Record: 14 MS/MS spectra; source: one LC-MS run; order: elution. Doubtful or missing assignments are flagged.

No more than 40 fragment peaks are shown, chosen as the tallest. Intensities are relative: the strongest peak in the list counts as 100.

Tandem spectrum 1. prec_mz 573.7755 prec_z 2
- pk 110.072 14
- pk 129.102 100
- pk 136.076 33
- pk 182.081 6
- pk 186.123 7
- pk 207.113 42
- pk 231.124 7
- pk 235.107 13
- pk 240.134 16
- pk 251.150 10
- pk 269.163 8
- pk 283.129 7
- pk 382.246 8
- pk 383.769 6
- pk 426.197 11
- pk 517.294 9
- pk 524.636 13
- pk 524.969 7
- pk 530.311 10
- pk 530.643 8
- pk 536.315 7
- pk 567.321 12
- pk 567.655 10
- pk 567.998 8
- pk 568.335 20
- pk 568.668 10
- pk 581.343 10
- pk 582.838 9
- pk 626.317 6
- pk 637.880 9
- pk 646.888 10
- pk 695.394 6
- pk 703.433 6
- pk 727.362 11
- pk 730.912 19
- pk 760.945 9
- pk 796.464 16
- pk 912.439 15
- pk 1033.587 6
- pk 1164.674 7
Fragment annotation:
- 182.081: y1 +Y
- 283.129: y2 +T
- 626.317: y6
- 727.362: y7 +T
- 912.439: y9 +GQ
- 235.107: b2 +AY
- 207.113: a2
- 136.076: immonium Y
Candidates, best first:
* AYGQTGTGKTY, 50%
* AYGQTASGKTY, 40%
More than one peptide fits the precursor and some of the fragments.

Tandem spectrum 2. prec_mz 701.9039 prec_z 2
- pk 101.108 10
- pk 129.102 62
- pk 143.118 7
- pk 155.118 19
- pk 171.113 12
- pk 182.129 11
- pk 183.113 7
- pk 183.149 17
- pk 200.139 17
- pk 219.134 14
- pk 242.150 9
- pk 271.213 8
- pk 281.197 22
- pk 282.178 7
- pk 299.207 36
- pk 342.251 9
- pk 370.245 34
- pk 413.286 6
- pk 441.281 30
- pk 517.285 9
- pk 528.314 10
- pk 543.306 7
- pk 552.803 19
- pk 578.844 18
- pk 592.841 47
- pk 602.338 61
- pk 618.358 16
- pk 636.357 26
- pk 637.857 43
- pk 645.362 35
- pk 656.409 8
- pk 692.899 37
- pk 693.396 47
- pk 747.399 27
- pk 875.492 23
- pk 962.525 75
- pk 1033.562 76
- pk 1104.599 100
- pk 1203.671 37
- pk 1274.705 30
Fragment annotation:
- 219.134: y2 +SL
- 618.358: y6
- 747.399: y7 +E
- 875.492: y8 +K
- 962.525: y9 +S
- 1033.562: y10 +A
- 517.285: y10 2+
- 1104.599: y11 +A
- 552.803: y11 2+
- 1203.671: y12 +V
- 602.338: y12 2+
- 1274.705: y13 +A
- 637.857: y13 2+
- 200.139: b2 +KA
- 299.207: b3 +V
- 370.245: b4 +A
- 441.281: b5 +A
- 528.314: b6 +S
- 656.409: b7 +K
- 543.306: b11 2+
- 592.841: b12 2+ +V
- 636.357: b13 2+ +S
- 182.129: b2-H2O
- 183.113: b2-NH3
- 281.197: b3-H2O
- 282.178: b3-NH3
- 101.108: a1
- 271.213: a3
- 342.251: a4
- 413.286: a5
- 692.899: prec-H2O 2+
- 693.396: prec-NH3 2+
- 143.118: int(AV-CO)
- 171.113: int(AV)
- 242.150: int(AVA)
Candidates, best first:
* KAVAASKERSGVSL, 99%
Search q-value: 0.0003
Stretches of unproven order: R9-G11

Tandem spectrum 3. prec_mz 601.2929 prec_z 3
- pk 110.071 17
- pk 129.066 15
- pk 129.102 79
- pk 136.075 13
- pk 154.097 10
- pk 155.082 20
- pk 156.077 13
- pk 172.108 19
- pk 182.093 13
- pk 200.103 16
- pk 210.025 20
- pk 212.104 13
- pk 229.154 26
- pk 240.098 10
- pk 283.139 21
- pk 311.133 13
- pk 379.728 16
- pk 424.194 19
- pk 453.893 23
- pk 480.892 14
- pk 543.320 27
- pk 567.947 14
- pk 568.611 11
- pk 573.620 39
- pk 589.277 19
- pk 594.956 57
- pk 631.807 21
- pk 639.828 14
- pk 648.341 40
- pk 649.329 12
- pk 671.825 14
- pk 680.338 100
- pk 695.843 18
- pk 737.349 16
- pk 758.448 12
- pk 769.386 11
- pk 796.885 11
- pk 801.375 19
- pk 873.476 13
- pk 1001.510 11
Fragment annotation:
- 229.154: y2 +PL
- 543.320: y5 +GRT
- 758.448: y7 +SK
- 379.728: y7 2+
- 873.476: y8 +D
- 631.807: y11 2+ +NM(+15.99)Q
- 680.338: y12 2+ +P
- 737.349: y13 2+ +N
- 801.375: y15 2+ +GA
- 200.103: b2 +QA
- 671.825: y12-NH3 2+
- 769.386: y15-CH4SO 2+
- 182.093: b2-H2O
- 240.098: b3-NH3
- 311.133: b4-NH3
- 424.194: b5-H2O
- 172.108: a2
- 594.956: prec-H2O 3+
- 129.066: int(AG)
- 212.104: int(NP)
- 283.139: int(ANP)
Candidates, best first:
* QAGANPNM(+15.99)QDSKGRTPL with an M+1 precursor, 99%
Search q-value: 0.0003
Stretches of unproven order: Q1-A2, G3-A4, N7-Q9, S11-K12, G13-T15, P16-L17

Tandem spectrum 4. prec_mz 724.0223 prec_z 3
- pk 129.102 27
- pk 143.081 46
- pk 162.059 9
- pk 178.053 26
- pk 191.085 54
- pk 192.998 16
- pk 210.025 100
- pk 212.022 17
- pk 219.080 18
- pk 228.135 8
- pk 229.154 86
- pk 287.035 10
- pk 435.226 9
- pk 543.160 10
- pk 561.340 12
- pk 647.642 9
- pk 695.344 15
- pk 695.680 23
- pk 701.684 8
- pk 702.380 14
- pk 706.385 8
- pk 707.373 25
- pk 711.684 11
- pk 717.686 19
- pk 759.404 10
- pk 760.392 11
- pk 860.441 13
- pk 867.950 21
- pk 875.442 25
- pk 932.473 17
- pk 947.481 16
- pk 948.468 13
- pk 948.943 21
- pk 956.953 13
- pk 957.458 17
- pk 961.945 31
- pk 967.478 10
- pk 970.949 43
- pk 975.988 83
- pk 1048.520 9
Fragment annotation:
- 229.154: y2 +PL
- 759.404: y7
- 860.441: y8 +T
- 947.481: y9 +S
- 1048.520: y10 +T
- 760.392: y14 2+
- 867.950: y16 2+ +SK
- 932.473: y17 2+ +E
- 975.988: y18 2+ +S
- 219.080: b2 +SM
- 970.949: b18 2+
- 967.478: y18-NH3 2+
- 961.945: b18-H2O 2+
- 191.085: a2
- 717.686: prec-H2O 3+
Candidates, best first:
* SMSESKRDLSTSTSREGTPL with an M+1 precursor, 90%
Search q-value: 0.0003
Stretches of unproven order: S1-M2, S5-K6, R7-S10, S14-T18, P19-L20

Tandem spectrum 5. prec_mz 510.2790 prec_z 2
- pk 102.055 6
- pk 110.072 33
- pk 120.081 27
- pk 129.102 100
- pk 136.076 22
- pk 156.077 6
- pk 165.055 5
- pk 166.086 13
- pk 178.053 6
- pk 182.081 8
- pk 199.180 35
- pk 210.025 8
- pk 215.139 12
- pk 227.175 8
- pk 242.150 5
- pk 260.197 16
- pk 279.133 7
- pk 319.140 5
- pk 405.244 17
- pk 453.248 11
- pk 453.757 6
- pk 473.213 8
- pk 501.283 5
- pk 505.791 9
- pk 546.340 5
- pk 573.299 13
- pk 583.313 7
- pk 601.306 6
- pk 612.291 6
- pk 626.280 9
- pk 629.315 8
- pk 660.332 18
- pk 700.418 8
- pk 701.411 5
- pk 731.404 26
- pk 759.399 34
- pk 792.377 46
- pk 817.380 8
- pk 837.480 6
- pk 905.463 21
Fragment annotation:
- 182.081: y1 +Y
- 319.140: y2 +H
- 473.213: y4 +PG
- 629.315: y5 +R
- 792.377: y6 +Y
- 905.463: y7 +L
- 227.175: b2 +LL
- 546.340: b4 +YR
- 700.418: b6 +PG
- 837.480: b7 +H
- 612.291: y5-NH3
- 199.180: a2
- 110.072: immonium H
- 136.076: immonium Y
Candidates, best first:
* LLYRPGHY with an M+1 precursor, 99%
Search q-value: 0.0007
Stretches of unproven order: P5-G6

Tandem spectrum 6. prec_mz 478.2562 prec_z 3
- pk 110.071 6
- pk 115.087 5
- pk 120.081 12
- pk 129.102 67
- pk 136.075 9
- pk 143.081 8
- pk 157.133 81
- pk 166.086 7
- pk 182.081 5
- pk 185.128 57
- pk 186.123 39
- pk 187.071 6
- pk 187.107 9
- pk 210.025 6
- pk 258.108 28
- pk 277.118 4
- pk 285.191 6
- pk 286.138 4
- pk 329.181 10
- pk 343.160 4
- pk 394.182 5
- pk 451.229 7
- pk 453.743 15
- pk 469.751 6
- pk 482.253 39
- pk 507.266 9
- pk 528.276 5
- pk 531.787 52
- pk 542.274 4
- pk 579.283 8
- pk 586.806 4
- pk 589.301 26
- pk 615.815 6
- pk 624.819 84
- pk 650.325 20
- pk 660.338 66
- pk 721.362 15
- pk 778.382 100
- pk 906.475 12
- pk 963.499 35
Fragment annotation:
- 166.086: y1 +F
- 451.229: y3 +RE
- 579.283: y4 +Q
- 650.325: y5 +A
- 721.362: y6 +A
- 778.382: y7 +G
- 906.475: y8 +K
- 453.743: y8 2+
- 963.499: y9 +G
- 482.253: y9 2+
- 531.787: y10 2+ +V
- 589.301: y11 2+ +D
- 624.819: y12 2+ +A
- 660.338: y13 2+ +A
- 185.128: b2 +LA
- 277.118: y2-H2O
- 615.815: y12-H2O 2+
- 157.133: a2
- 115.087: int(AA-CO)
- 143.081: int(AA)
- 186.123: int(GK)
- 187.071: int(AD)
- 258.108: int(AAD)
- 285.191: int(VGK)
- 286.138: int(ADV)
- 343.160: int(ADVG)
- 120.081: immonium F
Candidates, best first:
* LAADVGKGAAQREF, 99%
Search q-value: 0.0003
Stretches of unproven order: R12-E13

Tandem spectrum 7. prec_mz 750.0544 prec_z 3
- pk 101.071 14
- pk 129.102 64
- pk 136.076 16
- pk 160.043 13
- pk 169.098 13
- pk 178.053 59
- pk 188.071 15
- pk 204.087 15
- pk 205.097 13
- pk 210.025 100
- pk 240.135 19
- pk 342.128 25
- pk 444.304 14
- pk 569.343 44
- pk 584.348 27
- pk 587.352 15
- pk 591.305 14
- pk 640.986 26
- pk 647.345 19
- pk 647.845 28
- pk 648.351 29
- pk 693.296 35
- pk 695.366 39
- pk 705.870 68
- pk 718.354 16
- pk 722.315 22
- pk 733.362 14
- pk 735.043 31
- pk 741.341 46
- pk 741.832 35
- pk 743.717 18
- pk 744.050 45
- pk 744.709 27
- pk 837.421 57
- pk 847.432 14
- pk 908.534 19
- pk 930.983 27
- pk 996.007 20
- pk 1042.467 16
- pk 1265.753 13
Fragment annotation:
- 837.421: y7
- 930.983: y17 2+
- 648.351: b12 2+
- 705.870: b13 2+ +D
- 847.432: b16-NH3 2+
- 743.717: prec-H2O 3+
- 744.050: prec-NH3 3+
- 101.071: immonium Q
- 136.076: immonium Y
Candidates, best first:
* TREPARSVVVAEDGSRLNQY with an M+1 precursor, 55%

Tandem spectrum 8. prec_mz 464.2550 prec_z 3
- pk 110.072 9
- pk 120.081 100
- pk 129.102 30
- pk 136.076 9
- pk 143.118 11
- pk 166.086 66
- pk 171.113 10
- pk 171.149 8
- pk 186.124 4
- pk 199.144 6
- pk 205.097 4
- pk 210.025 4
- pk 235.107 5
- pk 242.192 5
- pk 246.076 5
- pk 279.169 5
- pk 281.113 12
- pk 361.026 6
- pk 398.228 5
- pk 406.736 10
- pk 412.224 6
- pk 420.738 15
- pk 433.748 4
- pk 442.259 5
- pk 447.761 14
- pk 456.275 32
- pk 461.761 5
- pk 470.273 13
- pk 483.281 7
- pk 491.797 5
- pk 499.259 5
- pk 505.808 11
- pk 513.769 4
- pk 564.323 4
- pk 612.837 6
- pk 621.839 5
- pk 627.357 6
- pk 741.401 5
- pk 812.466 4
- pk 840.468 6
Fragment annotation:
- 166.086: y1 +F
- 281.113: y2 +D
- 499.259: b4
- 627.357: b5 +K
- 741.401: b6 +N
- 840.468: b7 +V
- 420.738: b7 2+
- 470.273: b8 2+ +V
- 612.837: b11 2+ +VAD
- 120.081: b2-NH3 2+
- 412.224: b7-NH3 2+
- 461.761: b8-NH3 2+
- 143.118: int(VA-CO)
- 171.113: int(VA)
- 171.149: int(VV-CO)
- 199.144: int(VV)
Candidates, best first:
* VRENKNVVVADF with an M+1 precursor, 99%
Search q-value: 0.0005
Stretches of unproven order: V1-N4, V9-A10

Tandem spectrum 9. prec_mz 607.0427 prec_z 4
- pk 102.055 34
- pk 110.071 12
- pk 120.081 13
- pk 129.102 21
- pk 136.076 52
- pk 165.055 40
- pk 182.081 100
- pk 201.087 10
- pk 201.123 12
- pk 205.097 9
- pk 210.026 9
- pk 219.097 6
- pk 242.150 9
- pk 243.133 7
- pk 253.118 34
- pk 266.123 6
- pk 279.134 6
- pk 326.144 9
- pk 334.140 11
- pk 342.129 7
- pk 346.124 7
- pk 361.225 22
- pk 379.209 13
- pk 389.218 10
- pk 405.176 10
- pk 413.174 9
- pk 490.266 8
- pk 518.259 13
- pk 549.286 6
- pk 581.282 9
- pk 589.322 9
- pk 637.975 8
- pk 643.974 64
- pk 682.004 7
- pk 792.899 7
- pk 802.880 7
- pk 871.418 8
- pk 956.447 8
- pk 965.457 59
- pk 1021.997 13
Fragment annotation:
- 182.081: y1 +Y
- 253.118: y2 +A
- 326.144: b3 +TSH
- 413.174: b4 +S
- 792.899: b15 2+
- 965.457: b18 2+ +TED
- 643.974: b18 3+
- 1021.997: b19 2+ +L
- 956.447: b18-H2O 2+
- 201.087: int(EA)
- 242.150: int(QL)
- 243.133: int(LE)
- 346.124: int(TED)
- 102.055: immonium E
- 110.071: immonium H
- 136.076: immonium Y
Candidates, best first:
* TSHSTGIGRKGC(+57.02)QLTTEDLEAY with an M+1 precursor, 90%
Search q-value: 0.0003
Stretches of unproven order: T1-H3, T5-T15, T16-D18

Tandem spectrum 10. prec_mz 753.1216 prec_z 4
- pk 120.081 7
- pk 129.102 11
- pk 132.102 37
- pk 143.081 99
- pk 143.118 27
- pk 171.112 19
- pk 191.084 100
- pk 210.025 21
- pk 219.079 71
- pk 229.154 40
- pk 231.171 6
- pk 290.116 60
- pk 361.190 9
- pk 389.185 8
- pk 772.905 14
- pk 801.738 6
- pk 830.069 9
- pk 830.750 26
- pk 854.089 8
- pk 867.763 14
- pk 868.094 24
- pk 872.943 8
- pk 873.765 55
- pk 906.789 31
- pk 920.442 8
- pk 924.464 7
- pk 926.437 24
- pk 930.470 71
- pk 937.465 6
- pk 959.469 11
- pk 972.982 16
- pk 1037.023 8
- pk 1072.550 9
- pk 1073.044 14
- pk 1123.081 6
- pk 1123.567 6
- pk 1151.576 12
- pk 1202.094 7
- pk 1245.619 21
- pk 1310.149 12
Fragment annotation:
- 132.102: y1 +L
- 231.171: y2 +V
- 772.905: y15 2+
- 872.943: y17 2+ +AE
- 937.465: y18 2+ +E
- 972.982: y19 2+ +A
- 1037.023: y20 2+ +K
- 1072.550: y21 2+ +A
- 1123.081: y22 2+ +T
- 1151.576: y23 2+ +G
- 801.738: y24 3+ +T
- 1245.619: y25 2+ +S
- 830.750: y25 3+
- 1310.149: y26 2+ +E
- 873.765: y26 3+
- 906.789: y27 3+ +V
- 930.470: y28 3+ +A
- 219.079: b2 +SM
- 290.116: b3 +A
- 389.185: b4 +V
- 926.437: b28 3+
- 191.084: a2
- 361.190: a4
- 143.081: int(AA)
- 143.118: int(AV-CO)
- 171.112: int(AV)
- 1073.044: y21 2+ iso1
Candidates, best first:
* SMAVESTGTAKAEAESRAEAARIEGEGSVL with an M+2 precursor, 99%
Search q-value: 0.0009
Stretches of unproven order: S1-M2, A14-E15, S16-S28

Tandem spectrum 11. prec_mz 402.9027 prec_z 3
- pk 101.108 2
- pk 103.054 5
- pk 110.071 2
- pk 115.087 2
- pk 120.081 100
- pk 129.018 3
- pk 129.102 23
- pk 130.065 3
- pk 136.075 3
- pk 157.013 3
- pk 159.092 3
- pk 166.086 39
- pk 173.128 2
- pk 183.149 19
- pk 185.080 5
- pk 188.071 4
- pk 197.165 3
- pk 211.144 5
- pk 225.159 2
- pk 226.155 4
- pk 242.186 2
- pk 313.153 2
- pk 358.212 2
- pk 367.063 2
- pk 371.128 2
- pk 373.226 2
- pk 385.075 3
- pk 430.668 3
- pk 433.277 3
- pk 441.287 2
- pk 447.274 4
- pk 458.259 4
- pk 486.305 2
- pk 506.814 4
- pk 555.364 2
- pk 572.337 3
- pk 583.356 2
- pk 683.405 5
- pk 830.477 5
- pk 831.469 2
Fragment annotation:
- 166.086: y1 +F
- 313.153: y2 +F
- 242.186: b2 +KL
- 458.259: b4 +SE
- 683.405: b6 +PK
- 447.274: b8 2+ +PI
- 225.159: b2-NH3
- 101.108: a1
- 183.149: int(PI-CO)
- 211.144: int(PI)
- 226.155: int(PK)
- 358.212: int(PIF)
- 486.305: int(KPIF)
- 583.356: int(PKPIF)
- 120.081: immonium F
Candidates, best first:
* KLSEPKPIFF with an M+1 precursor, 99%
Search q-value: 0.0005
Stretches of unproven order: K1-L2, S3-E4, P5-K6, P7-I8

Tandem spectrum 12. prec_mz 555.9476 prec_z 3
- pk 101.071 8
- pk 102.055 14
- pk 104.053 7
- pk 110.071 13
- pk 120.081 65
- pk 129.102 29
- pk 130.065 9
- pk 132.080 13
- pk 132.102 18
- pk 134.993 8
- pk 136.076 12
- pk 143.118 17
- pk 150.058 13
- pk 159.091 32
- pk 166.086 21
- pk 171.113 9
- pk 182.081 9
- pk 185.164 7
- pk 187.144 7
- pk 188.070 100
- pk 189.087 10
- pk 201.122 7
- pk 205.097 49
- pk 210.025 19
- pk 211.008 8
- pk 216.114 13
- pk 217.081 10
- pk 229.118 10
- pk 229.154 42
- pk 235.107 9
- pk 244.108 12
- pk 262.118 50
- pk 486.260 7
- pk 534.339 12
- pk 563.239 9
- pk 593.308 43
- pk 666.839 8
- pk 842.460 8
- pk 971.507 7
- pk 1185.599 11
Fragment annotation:
- 205.097: y1 +W
- 262.118: y2 +G
- 842.460: b7
- 971.507: b8 +E
- 486.260: b8 2+
- 1185.599: b10 +VD
- 593.308: b10 2+
- 666.839: b11 2+ +F
- 244.108: y2-H2O
- 102.055: immonium E
- 120.081: immonium F
- 159.091: immonium W
Candidates, best first:
* IKRSEVEEVDFAGW with an M+1 precursor, 90%
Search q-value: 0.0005
Stretches of unproven order: I1-E7, V9-D10

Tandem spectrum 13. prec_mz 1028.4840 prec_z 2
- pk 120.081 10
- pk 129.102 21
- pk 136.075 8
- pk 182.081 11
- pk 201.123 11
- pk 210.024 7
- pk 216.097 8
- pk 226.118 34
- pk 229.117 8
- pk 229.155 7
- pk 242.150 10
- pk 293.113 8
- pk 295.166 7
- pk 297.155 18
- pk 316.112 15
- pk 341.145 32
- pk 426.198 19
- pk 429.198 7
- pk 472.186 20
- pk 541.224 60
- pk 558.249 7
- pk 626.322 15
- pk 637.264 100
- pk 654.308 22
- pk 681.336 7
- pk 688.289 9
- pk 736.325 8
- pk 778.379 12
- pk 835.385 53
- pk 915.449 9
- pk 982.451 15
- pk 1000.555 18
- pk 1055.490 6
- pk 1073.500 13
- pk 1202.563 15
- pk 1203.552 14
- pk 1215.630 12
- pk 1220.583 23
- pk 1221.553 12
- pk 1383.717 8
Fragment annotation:
- 182.081: y1 +Y
- 295.166: y2 +L
- 835.385: y7
- 982.451: y8 +F
- 1220.583: b11
- 1202.563: b11-H2O
- 1203.552: b11-NH3
- 297.155: int(PQA)
- 316.112: int(AED)
- 426.198: int(PQAE)
- 429.198: int(AEDL)
- 541.224: int(PQAED)
- 654.308: int(PQAEDL)
- 120.081: immonium F
- 136.075: immonium Y
Candidates, best first:
* ADLKNTEEATFPQAEDLY with an M+1 precursor, 60%

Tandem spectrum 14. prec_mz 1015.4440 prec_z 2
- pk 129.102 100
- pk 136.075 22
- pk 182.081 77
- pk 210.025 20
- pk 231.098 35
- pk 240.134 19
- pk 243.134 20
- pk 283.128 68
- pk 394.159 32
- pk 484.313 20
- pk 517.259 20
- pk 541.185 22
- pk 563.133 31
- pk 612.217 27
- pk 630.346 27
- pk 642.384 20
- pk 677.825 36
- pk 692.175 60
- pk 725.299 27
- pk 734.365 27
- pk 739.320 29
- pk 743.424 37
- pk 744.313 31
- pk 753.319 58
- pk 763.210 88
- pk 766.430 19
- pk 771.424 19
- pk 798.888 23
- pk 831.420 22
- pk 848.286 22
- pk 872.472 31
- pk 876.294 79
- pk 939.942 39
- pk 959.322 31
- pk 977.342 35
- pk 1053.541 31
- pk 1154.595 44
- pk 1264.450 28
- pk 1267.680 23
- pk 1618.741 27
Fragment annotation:
- 182.081: y1 +Y
- 283.128: y2 +T
- 766.430: y6
- 1053.541: y9 +GTE
- 1154.595: y10 +T
- 1267.680: y11 +L
- 831.420: y15 2+
- 939.942: y17 2+ +GC(+57.02)
- 563.133: b5
- 692.175: b6 +E
- 763.210: b7 +A
- 876.294: b8 +L
- 977.342: b9 +T
- 1264.450: b12 +GTE
- 753.319: b14 2+ +KL
- 394.159: y3-H2O
- 959.322: b9-H2O
- 744.313: b14-H2O 2+
- 231.098: int(TE)
- 243.134: int(IE)
- 484.313: int(EKLI)
- 136.075: immonium Y
Candidates, best first:
* C(+47.98)GC(+57.02)GHEALTGTEKLIETY, 90%
Stretches of unproven order: G2-C3, G4-H5, G10-E12, K13-L14, I15-E16

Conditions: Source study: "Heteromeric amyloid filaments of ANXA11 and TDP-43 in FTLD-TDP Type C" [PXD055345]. This one is from Homo sapiens. Recorded for this sample: material: prefrontal cortex, sarkosyl-insoluble filament extract; clinical group: FTLD-TDP type C; extract: sarkosyl-insoluble, chymotrypsin digest; fraction: 2. Protein digestion was performed with chymotrypsin. Acquisition details: instrument Q Exactive Plus, fragmentation HCD.